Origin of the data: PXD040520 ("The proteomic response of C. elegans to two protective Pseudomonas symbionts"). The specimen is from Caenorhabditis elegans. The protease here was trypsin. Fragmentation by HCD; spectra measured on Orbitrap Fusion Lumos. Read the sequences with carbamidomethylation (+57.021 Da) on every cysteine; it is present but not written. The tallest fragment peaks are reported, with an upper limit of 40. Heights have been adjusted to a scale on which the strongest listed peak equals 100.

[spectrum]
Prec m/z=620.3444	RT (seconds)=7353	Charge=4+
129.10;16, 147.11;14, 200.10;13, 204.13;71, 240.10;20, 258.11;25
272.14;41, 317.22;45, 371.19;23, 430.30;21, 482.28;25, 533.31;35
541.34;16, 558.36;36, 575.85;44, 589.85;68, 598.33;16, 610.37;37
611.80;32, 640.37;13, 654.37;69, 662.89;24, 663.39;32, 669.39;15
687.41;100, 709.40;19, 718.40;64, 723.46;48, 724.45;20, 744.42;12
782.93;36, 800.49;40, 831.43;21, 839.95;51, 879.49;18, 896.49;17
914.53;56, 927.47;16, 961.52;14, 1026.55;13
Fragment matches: {"147.11": "y1 +K", "204.13": "y2 +G", "317.22": "y3 +I", "430.30": "y4 +I", "558.36": "y5 +Q", "687.41": "y6 +E", "800.49": "y7 +I", "914.53": "y8 +N", "272.14": "b2 +RD", "482.28": "b4 +PL", "610.37": "b5 +K", "723.46": "b6 +L", "533.31": "b10^2", "589.85": "b11^2 +I", "654.37": "b12^2 +E", "718.40": "b13^2 +Q", "782.93": "b14^2 +E", "839.95": "b15^2 +N", "896.49": "b16^2 +I", "129.10": "y1-H2O", "669.39": "y6-H2O", "1026.55": "y9-NH3", "709.40": "b13-H2O^2", "831.43": "b15-NH3^2", "240.10": "EQ-H2O internal", "258.11": "EQ internal", "371.19": "IEQ internal"}
Peptide: RDPLKLPSTGIEQENIEQIIGK [0.99]
Calculated monoisotopic mass: 2477.3490 Da | Backbone bonds with an ion: 16 of 21 | Protein: 2-oxoglutarate dehydrogenase, mitochondrial (ogdh-1, O61199) | Protein's organism: Caenorhabditis elegans | Stretches of unproven order: R1-D2, P3-L4, P7-G10